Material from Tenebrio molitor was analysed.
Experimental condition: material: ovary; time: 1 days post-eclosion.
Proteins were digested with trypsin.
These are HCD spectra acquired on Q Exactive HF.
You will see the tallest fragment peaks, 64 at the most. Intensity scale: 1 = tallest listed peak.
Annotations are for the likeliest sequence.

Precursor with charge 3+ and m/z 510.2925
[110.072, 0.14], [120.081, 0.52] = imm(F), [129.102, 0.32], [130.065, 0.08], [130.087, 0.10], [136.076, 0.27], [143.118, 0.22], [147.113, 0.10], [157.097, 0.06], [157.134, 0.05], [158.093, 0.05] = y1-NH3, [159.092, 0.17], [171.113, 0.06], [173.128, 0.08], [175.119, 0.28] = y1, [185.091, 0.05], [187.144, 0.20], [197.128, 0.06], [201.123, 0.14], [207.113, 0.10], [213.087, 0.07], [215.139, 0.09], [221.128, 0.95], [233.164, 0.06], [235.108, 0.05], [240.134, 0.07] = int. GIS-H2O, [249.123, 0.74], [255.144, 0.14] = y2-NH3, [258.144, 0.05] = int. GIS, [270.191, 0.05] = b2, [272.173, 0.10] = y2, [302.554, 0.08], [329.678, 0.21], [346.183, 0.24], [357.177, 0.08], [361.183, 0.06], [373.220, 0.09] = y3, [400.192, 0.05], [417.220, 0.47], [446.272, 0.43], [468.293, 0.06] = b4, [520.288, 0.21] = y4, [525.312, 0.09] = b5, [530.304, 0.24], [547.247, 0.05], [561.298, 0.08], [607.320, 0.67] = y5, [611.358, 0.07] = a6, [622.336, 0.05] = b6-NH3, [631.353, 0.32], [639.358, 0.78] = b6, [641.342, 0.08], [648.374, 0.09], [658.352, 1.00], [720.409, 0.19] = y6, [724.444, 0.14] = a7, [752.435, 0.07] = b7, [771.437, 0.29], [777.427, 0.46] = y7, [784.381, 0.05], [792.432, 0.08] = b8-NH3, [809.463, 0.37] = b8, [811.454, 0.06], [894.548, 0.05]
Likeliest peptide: RLPTGNIGISFTPR [99%]
Mods: none
Molecular formula: C68H113N21O19
Theoretical neutral mass: 1527.8522 Da
Precursor mass error: +2.3 ppm
Explained intensity: 36%
Bond coverage: 11 of 13
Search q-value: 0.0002
From protein: Calponin-homology (CH) domain-containing protein (GEV33_006062, A0A8J6HDC3)
Position in protein: 1869-1882
Observed mass: 1527.856 Da
Order not fixed by the main ion series: R1-L2, P3-T4
Likely interfering peptide: QDILTSSGVTLAGNR (3+, m/z 511.27): y3 346.183, b3 357.177, y4 417.220, y5 530.304, y6 631.353